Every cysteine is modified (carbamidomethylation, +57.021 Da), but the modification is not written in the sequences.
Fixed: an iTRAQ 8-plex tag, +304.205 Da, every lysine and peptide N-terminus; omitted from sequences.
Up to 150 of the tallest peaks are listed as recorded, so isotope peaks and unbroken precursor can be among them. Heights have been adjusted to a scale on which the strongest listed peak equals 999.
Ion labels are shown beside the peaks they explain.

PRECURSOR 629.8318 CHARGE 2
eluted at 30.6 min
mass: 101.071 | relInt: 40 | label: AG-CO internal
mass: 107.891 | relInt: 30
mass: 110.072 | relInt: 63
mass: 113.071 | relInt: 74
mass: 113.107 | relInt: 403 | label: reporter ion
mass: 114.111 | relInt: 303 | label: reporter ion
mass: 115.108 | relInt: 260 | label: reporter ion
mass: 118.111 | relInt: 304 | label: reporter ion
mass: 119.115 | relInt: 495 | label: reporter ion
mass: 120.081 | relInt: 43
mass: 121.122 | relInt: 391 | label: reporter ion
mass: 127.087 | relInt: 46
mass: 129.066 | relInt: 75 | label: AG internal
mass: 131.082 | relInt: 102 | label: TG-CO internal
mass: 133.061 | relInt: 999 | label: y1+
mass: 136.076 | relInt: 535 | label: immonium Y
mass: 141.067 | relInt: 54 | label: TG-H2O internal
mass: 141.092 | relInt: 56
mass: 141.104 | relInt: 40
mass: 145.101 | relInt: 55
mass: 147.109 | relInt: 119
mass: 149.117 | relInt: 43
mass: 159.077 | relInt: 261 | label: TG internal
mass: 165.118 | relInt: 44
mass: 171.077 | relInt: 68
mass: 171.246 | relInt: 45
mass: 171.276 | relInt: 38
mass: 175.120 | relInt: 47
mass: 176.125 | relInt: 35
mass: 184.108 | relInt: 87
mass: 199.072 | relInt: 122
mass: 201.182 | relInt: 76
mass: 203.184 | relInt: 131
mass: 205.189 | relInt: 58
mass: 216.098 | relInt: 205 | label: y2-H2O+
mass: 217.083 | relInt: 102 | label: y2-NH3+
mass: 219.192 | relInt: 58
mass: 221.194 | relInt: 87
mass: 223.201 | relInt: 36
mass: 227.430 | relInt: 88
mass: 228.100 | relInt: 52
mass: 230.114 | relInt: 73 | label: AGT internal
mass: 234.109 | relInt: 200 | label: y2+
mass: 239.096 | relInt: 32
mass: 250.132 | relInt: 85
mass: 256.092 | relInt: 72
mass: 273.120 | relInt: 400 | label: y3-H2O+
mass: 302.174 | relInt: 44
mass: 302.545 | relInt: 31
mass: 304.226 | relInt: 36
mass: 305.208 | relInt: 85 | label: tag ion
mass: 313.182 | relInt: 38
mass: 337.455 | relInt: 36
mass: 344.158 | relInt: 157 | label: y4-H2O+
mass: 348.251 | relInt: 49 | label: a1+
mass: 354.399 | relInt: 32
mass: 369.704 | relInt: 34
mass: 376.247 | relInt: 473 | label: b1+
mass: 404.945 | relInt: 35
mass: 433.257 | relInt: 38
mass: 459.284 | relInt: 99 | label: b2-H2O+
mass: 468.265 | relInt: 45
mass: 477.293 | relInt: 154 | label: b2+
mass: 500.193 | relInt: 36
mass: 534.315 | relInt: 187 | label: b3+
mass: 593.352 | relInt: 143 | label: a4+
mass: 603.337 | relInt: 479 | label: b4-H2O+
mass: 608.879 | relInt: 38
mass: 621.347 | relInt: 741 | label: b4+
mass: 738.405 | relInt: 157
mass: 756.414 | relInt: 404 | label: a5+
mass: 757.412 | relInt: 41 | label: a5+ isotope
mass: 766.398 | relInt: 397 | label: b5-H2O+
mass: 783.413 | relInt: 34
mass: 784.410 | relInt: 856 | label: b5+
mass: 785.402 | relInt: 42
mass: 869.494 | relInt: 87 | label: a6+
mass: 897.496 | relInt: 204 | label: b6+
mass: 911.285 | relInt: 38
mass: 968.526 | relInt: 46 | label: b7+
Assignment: ATGSYIAGTN (almost certain)
Theoretical neutral mass: 1257.6508 Da | Precursor mass error: -1.4 ppm | Explained intensity: 79% | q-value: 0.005 | Measured neutral mass: 1257.649 Da | Cleavage: one end was not made by the enzyme

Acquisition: This sample is of Capra hircus origin. Experimental condition: strain: Anhui white goat; material: ovary; itraq mix: prepubertal and pubertal ovaries. Peptides were produced with trypsin as the protease. The mass spectrometer was Q Exactive HF.